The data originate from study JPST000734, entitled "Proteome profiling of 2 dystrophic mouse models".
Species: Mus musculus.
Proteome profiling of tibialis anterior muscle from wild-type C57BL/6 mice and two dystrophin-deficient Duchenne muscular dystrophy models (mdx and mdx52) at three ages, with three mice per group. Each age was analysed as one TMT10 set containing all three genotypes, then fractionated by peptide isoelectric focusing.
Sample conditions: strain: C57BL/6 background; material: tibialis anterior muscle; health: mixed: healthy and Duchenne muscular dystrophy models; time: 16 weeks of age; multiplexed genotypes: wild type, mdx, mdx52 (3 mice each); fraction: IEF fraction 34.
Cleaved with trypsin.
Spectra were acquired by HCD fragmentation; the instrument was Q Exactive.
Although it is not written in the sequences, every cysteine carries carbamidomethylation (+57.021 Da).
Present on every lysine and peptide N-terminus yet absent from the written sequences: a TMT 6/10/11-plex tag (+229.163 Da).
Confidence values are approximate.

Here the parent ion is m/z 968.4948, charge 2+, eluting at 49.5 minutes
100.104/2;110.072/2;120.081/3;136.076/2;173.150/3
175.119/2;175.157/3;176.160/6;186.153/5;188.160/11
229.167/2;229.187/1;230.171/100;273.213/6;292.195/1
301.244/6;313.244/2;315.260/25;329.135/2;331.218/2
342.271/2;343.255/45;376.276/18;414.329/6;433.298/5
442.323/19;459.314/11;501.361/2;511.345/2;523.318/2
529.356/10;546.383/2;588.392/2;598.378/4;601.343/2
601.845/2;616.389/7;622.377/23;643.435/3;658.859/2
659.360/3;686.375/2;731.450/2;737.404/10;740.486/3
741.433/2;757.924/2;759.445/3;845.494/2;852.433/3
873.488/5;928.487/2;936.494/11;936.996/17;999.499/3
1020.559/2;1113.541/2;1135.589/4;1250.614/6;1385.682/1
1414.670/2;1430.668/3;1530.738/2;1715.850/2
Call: LVSSE(+14.02)NFDDYM(+15.99)K
P(correct): 90%
Alternative assignments: -
Formula: C80[13C]8H136N16[15N]2O28S
Calculated monoisotopic mass: 1934.9701 Da
Error: +2.5 ppm
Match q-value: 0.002
Protein: Fatty acid-binding protein, adipocyte (Fabp4, P04117)
Location: 11-22
Species: Mus musculus
Observed mass: 1934.975 Da
Residues whose order the peaks leave open: Y10-M11
Matched peaks: y1 376.28, y3 686.38, b1 343.26, b2 442.32, b3 529.36, b4 616.39, b5 759.45, b6 873.49, b7 1020.56, b8 1135.59, b9 1250.61, y2-CH4SO 459.31, y3-CH4SO 622.38, y4-CH4SO 737.40, y5-CH4SO 852.43, y6-CH4SO 999.50, y7-CH4SO 1113.54, y10-CH4SO 1430.67, b3-H2O 511.35, b4-H2O 598.38, b5-H2O 741.43, a1 315.26, a2 414.33, a3 501.36, a4 588.39, a5 731.45, a6 845.49, prec-CH4SO++ 936.49, F immonium 120.08, Y immonium 136.08, intact tag 230.17, prec-CH4SO++ M+1 937.00